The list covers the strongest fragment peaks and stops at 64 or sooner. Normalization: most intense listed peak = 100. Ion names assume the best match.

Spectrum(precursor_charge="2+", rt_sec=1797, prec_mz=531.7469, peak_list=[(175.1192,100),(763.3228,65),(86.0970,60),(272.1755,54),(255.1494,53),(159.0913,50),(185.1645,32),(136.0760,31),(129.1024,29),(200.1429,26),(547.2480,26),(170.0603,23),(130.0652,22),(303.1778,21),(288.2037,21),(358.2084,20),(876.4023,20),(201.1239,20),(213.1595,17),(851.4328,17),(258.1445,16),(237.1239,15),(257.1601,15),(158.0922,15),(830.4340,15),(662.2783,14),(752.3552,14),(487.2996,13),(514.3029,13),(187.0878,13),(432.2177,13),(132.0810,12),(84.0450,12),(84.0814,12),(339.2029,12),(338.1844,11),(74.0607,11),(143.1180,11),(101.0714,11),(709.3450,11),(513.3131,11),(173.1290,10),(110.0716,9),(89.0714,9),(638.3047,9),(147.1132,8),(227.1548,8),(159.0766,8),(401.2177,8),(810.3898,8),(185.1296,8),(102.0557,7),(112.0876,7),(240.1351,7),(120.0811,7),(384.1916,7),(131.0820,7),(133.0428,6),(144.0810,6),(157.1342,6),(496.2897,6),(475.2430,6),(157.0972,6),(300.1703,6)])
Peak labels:
74.0607,immonium T
84.0450,immonium E-H2O
86.0970,immonium L/I
101.0714,immonium Q
102.0557,immonium E
112.0876,immonium R-NH3
158.0922,y1-NH3
159.0913,immonium W
175.1192,y1
272.1755,a2
300.1703,b2
303.1778,y2
401.2177,b3
432.2177,y3
547.2480,y4
662.2783,y5
763.3228,y6
876.4023,y7
Likeliest peptide: WLTDDEQR (0.99)
Formula: C45H67N13O17; Calculated mass: 1061.4778 Da; Mass error: +1.4 ppm; Cleavages seen: 7 of 7; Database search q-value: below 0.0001; Protein: MarR family transcriptional regulator (OGH68_25215, A0ABY6IBS3); Observed mass: 1061.479 Da
Likely also present: AGVETYC[+57.0215]TAYHYR/3 at m/z 530.91, with y2 338.1844, y3 475.2430, y4 638.3047, y5 709.3450, y6 810.3898

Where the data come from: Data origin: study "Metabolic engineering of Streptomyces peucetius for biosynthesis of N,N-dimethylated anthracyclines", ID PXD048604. This sample is of Streptomyces peucetius subsp. caesius origin. Digest: trypsin. Recorded with HCD fragmentation (instrument: Q Exactive HF).